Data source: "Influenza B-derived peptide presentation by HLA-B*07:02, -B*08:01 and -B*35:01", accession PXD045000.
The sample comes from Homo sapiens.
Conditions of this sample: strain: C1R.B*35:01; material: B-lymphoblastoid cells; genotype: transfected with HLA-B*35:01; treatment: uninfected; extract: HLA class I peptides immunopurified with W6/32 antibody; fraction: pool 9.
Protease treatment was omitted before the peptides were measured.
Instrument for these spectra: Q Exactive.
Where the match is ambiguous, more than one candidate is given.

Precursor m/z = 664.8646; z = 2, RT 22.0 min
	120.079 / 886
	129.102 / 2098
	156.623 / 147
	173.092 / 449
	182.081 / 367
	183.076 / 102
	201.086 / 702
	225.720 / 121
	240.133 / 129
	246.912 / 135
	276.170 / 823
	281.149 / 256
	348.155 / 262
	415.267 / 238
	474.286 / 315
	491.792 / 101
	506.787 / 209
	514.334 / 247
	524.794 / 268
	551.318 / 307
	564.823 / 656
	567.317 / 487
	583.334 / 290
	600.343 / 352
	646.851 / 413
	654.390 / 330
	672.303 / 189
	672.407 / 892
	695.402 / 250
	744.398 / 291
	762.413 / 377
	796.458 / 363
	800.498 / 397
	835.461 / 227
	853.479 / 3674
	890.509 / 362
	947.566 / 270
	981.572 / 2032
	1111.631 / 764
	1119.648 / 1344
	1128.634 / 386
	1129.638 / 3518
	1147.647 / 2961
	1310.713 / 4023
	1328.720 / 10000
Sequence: EAFKGTKKGTVY
Probability: 99%
Formula: C61H97N15O18
Explained intensity: 74%
Backbone bonds with an ion: 10 of 11
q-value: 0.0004
Measured neutral mass: 1327.715 Da
Assignments: p (1328.720) | y8 (853.479) | b11-H2O (1129.638) | b11 (1147.647) | y9 (981.572) | a11 (1119.648) | imm. F (120.079) | int. FK (276.170) | b2 (201.086) | y10^2 (564.823) | y5 (567.317) | a2 (173.092) | y10 (1128.634) | b7 (762.413) | y1 (182.081) | y7 (796.458) | b8 (890.509) | y11^2 (600.343) | b7-H2O (744.398) | b10^2 (524.794) | b3 (348.155) | y2 (281.149) | y6 (695.402) | int. KGTK (415.267) | y8-H2O (835.461) | b2-H2O (183.076)